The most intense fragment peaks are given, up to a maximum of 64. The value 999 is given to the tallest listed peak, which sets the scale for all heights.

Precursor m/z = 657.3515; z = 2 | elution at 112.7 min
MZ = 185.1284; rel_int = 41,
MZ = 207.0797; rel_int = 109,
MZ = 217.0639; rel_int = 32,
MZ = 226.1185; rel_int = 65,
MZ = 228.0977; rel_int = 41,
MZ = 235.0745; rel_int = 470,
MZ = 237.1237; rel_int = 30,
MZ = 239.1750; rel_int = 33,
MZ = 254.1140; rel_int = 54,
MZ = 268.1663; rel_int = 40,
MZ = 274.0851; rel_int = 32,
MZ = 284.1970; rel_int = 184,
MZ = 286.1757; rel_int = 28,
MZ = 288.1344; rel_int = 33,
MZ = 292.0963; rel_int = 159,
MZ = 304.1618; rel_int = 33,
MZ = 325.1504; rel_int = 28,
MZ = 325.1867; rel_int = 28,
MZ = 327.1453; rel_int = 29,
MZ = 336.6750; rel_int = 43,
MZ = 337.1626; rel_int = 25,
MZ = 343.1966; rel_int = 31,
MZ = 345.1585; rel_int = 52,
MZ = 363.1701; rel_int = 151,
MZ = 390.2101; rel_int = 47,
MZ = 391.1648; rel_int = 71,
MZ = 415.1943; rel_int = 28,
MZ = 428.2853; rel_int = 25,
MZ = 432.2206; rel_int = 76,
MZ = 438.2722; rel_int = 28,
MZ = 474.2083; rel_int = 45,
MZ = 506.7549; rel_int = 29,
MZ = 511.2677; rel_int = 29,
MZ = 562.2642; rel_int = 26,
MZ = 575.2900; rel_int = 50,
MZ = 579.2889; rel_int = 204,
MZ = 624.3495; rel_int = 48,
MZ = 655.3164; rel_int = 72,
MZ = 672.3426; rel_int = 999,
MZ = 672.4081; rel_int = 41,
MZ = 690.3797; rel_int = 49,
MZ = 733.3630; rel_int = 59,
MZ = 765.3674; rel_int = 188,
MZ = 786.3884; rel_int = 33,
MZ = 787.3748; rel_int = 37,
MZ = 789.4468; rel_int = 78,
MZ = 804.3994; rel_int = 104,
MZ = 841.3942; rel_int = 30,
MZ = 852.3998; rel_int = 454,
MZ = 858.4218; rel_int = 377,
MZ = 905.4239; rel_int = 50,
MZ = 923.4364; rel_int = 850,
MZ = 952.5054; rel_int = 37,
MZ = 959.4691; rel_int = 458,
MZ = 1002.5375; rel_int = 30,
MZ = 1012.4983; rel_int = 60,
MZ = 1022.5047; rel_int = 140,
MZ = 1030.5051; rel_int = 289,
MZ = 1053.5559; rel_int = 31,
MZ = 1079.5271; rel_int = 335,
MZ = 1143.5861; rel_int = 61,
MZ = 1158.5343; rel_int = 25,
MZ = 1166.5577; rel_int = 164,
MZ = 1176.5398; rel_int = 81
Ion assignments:
- 390.2101: y3 +SQR
- 575.2900: y5 +NA
- 672.3426: y6 +P
- 336.6750: y6++
- 858.4218: y7 +W
- 959.4691: y8 +T
- 1030.5051: y9 +A
- 1143.5861: y10 +L
- 284.1970: b3 +GLL
- 655.3164: y6-NH3
- 841.3942: y7-NH3
- 1012.4983: y9-H2O
- 506.7549: y9-H2O++
- 438.2722: b5-H2O
- 624.3495: b6-H2O
- 268.1663: LAT-H2O internal
- 286.1757: LAT internal
Candidate: GLLATWPNASQR, 99%
Modified residues: none; Formula: C58H92N18O17; Calculated monoisotopic mass: 1312.6888 Da; Precursor error: -0.3 ppm; Cleavages seen: 7 of 11; From protein: Glutamate synthase [NADPH] large chain (gltB, Q8KFC6); Position in protein: 1480-1491; Taxon: Chlorobaculum tepidum; Order taken from the database: G1-L2, N8-A9, S10-R12
Further peaks fit a co-eluting peptide: M(ox)SGVASWFQER [z=2] - b2 235.0745, b3 292.0963, y2 304.1618, b4 391.1648, y3 432.2206, y4 579.2889, y5 765.3674, y6 852.3998, y7 923.4364, y8 1022.5047, y9 1079.5271, y10 1166.5577

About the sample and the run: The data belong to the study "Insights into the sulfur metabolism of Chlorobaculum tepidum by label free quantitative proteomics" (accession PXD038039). The sample was prepared from Chlorobaculum tepidum TLS. Conditions of this sample: material: whole cell lysate; time: 40 hours post incubation. The digesting enzyme was trypsin. Which fragmentation method? HCD.